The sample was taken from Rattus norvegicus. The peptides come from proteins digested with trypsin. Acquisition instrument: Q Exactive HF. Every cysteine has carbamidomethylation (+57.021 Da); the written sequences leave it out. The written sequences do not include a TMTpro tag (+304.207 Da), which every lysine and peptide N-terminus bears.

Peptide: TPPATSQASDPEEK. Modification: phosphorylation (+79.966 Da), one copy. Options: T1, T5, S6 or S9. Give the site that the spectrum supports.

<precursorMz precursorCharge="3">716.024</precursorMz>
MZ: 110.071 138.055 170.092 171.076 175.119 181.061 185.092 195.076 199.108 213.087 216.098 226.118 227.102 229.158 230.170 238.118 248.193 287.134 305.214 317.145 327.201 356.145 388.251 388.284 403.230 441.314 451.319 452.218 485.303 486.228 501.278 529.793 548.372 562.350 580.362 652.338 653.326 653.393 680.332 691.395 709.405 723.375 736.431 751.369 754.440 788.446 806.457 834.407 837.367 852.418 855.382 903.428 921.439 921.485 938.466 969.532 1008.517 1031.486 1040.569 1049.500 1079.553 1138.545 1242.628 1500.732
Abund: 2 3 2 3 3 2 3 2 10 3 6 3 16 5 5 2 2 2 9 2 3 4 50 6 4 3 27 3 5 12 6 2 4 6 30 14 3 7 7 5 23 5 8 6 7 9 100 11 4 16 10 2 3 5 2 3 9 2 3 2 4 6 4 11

The site of modification is T1; the peptide is T(ph)PPATSQASDPEEK. The evidence from b1 at 486.228, b3 at 680.332 and b4 at 751.369 fits T1 and not T5. The site that agrees with b1 at 486.228, b3 at 680.332 and b5 at 852.418 is T1 and not S6. For b1 at 486.228, b5 at 852.418 and y6 at 1008.517, T1 gives a match and placement on S9 gives none.

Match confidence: firm
Peak assignments:
- 451.319: y1
- 580.362: y2
- 709.405: y3
- 806.457: y4
- 921.485: y5
- 1008.517: y6
- 1079.553: y7
- 486.228: b1
- 680.332: b3
- 751.369: b4
- 852.418: b5
- 1138.545: b8
- 562.350: y2-H2O
- 691.395: y3-H2O
- 788.446: y4-H2O
- 485.303: b2-H3PO4
- 653.393: b4-H3PO4
- 754.440: b5-H3PO4
- 834.407: b5-H2O
- 921.439: b6-H2O
- 969.532: b7-H3PO4
- 1049.500: b7-H2O
- 1040.569: b8-H3PO4
- 1242.628: b10-H3PO4
- 652.338: a3
- 723.375: a4
- 185.092: internal DP-CO
- 199.108: internal PE-CO
- 213.087: internal DP
- 216.098: internal SQ
- 227.102: internal PE
- 287.134: internal SQA
- 317.145: internal TSQ
- 356.145: internal PEE
- 305.214: tag ion